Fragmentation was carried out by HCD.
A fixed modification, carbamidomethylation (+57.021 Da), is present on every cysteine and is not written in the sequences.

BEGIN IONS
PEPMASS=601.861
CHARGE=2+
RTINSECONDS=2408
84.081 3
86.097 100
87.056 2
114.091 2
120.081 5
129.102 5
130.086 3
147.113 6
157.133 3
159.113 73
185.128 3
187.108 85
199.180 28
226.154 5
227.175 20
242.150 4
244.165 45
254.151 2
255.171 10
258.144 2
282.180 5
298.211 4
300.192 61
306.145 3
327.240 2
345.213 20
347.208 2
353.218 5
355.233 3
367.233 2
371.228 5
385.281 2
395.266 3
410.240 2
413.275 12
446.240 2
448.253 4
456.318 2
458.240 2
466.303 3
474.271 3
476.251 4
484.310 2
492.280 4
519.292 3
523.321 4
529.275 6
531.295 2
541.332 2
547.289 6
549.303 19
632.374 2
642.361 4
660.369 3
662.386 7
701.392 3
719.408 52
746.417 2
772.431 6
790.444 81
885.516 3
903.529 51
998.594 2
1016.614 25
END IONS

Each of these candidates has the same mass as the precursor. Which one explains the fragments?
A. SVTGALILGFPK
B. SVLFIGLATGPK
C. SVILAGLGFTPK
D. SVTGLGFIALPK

It's C: SVILAGLGFTPK. Looking at matched b and y ions, we get 5 for A, 6 for B, 15 for C and 4 for D.

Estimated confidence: 99%
Fragment ions: 147.113 y1, 244.165 y2, 345.213 y3, 492.280 y4, 549.303 y5, 662.386 y6, 719.408 y7, 790.444 y8, 903.529 y9, 1016.614 y10, 187.108 b2, 300.192 b3, 413.275 b4, 484.310 b5, 541.332 b6, 129.102 y1-H2O, 130.086 y1-NH3, 226.154 y2-H2O, 474.271 y4-H2O, 531.295 y5-H2O, 701.392 y7-H2O, 772.431 y8-H2O, 885.516 y9-H2O, 998.594 y10-H2O, 282.180 b3-H2O, 395.266 b4-H2O, 466.303 b5-H2O, 523.321 b6-H2O, 159.113 a2, 385.281 a4, 456.318 a5, 157.133 internal-LA-CO, 185.128 internal-LA, 199.180 internal-IL-CO, 227.175 internal-IL, 242.150 internal-LAG, 298.211 internal-ILA, 306.145 internal-GFT, 355.233 internal-ILAG, 84.081 Imm-K-NH3, 86.097 Imm-L/I, 120.081 Imm-F